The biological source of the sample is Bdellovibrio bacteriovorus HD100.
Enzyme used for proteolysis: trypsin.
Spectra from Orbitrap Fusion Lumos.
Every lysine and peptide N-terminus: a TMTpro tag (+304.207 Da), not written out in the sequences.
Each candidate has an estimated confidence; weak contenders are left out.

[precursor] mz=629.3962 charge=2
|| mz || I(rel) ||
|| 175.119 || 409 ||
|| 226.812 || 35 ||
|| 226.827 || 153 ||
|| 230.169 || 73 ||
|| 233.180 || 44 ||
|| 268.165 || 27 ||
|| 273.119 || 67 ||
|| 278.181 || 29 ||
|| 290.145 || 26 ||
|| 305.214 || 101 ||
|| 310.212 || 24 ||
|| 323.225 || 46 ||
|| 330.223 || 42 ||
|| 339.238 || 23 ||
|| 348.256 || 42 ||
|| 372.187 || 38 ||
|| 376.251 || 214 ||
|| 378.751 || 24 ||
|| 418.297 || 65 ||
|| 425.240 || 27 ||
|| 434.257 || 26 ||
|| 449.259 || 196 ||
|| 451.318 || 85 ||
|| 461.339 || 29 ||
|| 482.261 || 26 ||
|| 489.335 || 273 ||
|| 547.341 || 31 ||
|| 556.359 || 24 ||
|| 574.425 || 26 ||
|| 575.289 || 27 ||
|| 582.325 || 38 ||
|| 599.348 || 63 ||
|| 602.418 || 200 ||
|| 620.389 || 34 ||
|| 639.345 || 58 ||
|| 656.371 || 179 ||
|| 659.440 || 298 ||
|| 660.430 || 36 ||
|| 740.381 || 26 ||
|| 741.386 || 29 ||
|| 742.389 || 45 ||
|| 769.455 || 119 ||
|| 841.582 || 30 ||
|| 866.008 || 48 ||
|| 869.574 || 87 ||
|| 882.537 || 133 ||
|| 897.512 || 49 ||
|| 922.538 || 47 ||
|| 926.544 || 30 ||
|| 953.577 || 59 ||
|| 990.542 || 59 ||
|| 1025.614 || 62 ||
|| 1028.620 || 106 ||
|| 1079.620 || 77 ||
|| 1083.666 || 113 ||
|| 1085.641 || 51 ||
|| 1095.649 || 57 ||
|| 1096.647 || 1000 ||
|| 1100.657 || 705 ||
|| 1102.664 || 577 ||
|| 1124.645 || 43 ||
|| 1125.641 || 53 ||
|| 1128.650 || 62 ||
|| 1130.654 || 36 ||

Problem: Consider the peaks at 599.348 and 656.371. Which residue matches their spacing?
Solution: Peak-to-peak difference 57.023; matches glycine (G), residue mass 57.021.

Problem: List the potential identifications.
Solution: ALIGPIVDR (0.99)

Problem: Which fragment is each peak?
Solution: y1 (175.119); b4 (659.440); b2 (489.335); b1 (376.251); b3 (602.418); y6 (656.371); y8 (882.537); y7 (769.455); b8 (1083.666); intact tag (305.214); b6 (869.574); y2-NH3 (273.119); y5 (599.348); y6-NH3 (639.345); a1 (348.256); y5-NH3 (582.325); y3-NH3 (372.187); parent-H2O 2+ (620.389); a6 (841.582); a2 (461.339); int(IGP) (268.165); int(PIVD) (425.240); y2 (290.145); a3 (574.425); int(PIV) (310.212)

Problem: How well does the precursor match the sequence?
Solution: Referenced to the computed m/z of 629.3961, the error is +0.1 ppm.

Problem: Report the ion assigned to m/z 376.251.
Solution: m/z 376.251 is b1: the first residue (A), charge 1+.